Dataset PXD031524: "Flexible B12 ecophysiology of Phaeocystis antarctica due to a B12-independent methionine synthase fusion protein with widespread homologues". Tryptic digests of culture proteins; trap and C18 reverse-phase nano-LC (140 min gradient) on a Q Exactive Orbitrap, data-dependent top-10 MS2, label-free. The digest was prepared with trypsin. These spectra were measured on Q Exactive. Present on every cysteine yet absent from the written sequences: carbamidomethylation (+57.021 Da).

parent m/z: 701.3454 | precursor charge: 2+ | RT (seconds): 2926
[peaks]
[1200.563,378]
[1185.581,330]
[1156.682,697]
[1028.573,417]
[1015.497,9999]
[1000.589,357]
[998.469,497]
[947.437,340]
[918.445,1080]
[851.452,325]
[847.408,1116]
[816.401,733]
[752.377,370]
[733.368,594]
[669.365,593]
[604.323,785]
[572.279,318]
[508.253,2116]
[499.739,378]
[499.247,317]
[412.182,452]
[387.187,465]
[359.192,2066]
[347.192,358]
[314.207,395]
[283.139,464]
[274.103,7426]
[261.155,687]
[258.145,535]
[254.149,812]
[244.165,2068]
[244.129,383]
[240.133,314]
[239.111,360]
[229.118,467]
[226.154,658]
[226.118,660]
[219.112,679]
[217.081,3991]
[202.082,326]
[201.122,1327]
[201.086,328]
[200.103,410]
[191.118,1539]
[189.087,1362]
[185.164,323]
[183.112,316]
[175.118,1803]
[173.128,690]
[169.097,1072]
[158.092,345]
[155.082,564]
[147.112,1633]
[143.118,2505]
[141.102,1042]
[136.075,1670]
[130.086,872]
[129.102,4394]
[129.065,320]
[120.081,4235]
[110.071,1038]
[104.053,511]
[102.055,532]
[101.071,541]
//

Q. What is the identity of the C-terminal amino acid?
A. Arginine [R].

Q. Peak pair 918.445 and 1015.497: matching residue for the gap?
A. The residue mass of proline (P) is 97.053, which matches the gap of 97.052.

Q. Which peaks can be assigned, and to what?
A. [(175.118, "y1"), (604.323, "y5"), (733.368, "y6"), (847.408, "y7"), (918.445, "y8"), (1015.497, "y9"), (508.253, "y9^2+"), (217.081, "b2"), (274.103, "b3"), (387.187, "b4"), (158.092, "y1-NH3"), (998.469, "y9-NH3"), (499.247, "y9-H2O^2+"), (499.739, "y9-NH3^2+"), (189.087, "a2"), (359.192, "a4"), (141.102, "internal PA-CO"), (169.097, "internal PA"), (283.139, "internal PAN"), (412.182, "internal PANE"), (102.055, "Imm-E"), (104.053, "Imm-M")]

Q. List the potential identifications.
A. SEGIPANEMNALR (confidence 99%)

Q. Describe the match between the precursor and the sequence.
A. The calculated m/z is 701.3432, so the error is +3.2 ppm.

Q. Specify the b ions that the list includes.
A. b2, b3 and b4.